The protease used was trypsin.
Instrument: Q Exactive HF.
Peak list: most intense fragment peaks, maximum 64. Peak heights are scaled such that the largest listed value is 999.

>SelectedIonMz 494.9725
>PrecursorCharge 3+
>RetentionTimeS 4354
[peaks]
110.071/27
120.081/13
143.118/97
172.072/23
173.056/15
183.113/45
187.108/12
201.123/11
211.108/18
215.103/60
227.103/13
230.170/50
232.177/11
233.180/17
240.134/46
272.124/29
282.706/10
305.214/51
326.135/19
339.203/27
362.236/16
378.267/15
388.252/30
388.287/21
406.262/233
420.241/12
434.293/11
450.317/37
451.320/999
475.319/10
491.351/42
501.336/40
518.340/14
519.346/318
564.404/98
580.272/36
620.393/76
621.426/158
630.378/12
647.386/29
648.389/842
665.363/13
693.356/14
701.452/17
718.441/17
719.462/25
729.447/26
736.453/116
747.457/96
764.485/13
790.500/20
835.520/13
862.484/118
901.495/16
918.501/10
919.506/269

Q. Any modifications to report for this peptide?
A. Yes. Reportable: a TMTpro tag on the N-terminus and a TMTpro tag on K8.

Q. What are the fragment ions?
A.
451.320  y1 +K[+304.2071]
564.404  y2 +I
282.706  y2++
621.426  y3 +G
736.453  y4 +D
835.520  y5 +V
406.262  b1 +[+304.2071]-T
519.346  b2 +I
648.389  b3 +E
747.457  b4 +V
862.484  b5 +D
919.506  b6 +G
434.293  y1-NH3
718.441  y4-H2O
501.336  b2-H2O
630.378  b3-H2O
729.447  b4-H2O
901.495  b6-H2O
378.267  a1
491.351  a2
620.393  a3
719.462  a4
173.056  internal-DG
187.108  internal-VD-CO
215.103  internal-VD
272.124  internal-VDG
305.214  tag ion

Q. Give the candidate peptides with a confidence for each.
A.
1. [+304.2071]-TIEVDGIK[+304.2071] 99%

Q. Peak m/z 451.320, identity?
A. The ion y1 accounts for m/z 451.320: the last residue (K), charge 1+.

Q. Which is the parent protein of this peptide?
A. Ras-related protein Rab-15 (Rab15, P35289), residues 49 to 56.

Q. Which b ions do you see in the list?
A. b1, b2, b3, b4, b5 and b6.